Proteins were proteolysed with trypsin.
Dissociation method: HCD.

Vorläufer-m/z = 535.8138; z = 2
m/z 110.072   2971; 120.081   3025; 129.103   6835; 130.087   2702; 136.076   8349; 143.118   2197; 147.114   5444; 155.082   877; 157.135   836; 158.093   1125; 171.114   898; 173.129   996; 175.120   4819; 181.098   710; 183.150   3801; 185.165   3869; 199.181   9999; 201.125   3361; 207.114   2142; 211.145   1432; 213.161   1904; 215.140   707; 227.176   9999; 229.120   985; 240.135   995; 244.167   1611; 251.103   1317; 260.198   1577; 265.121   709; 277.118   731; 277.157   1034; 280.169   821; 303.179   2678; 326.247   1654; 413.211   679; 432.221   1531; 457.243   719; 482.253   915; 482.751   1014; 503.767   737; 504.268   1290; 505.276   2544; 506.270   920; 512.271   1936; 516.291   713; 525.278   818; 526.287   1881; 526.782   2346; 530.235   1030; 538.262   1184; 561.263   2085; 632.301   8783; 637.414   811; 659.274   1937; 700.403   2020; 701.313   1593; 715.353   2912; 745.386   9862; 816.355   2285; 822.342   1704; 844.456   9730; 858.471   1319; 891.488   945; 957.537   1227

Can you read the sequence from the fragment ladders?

With m/z 535.8138 and charge 2+, the precursor has a neutral mass of 1069.613 Da.

y ions: C-terminus first, starting mass water plus a proton (19.018):
y1 175.120: +156.102 = R
y2 303.179: +128.059 = Q
y3 432.221: +129.042 = E
y4 561.263: +129.042 = E
y5 632.301: +71.038 = A
y6 745.386: +113.085 = L/I
y7 844.456: +99.070 = V
y8 957.537: +113.081 = L/I
Going from the last y ion to the whole peptide (MH+): 113.08 = L/I

Reading from the N-terminal end, the b series starts at a proton (1.007):
b2 227.176: +226.169 = a gap consistent with L/I + L/I
b3 326.247: +99.071 = V

The matched sequence, LLVIAEEQR, has a theoretical mass of 1069.613 Da. The ladders do not distinguish L from I.

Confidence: 0.99
Fragment matches: 175.120: y1 +R | 303.179: y2 +Q | 432.221: y3 +E | 561.263: y4 +E | 632.301: y5 +A | 745.386: y6 +I | 844.456: y7 +V | 957.537: y8 +L | 227.176: b2 +LL | 326.247: b3 +V | 158.093: y1-NH3 | 199.181: a2